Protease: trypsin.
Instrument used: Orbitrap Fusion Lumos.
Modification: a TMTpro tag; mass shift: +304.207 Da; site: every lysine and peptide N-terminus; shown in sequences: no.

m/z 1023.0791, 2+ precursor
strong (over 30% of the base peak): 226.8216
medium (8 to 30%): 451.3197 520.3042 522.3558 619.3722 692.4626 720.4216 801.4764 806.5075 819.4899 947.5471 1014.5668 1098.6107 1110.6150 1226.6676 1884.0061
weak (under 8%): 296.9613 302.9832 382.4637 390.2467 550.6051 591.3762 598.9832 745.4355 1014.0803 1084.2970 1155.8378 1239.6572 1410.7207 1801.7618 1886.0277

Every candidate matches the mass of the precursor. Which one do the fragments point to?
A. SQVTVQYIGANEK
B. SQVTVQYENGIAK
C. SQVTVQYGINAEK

B = SQVTVQYENGIAK.

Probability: 99%
Interpreted peaks:
451.3197	y1
520.3042	b2
522.3558	y2
591.3762	a3
619.3722	b3
692.4626	y4
720.4216	b4
801.4764	b5-H2O
806.5075	y5
819.4899	b5
947.5471	b6
1014.0803	precursor-H2O 2+
1014.5668	precursor-NH3 2+
1098.6107	y7
1110.6150	b7
1226.6676	y8
1239.6572	b8
1410.7207	b10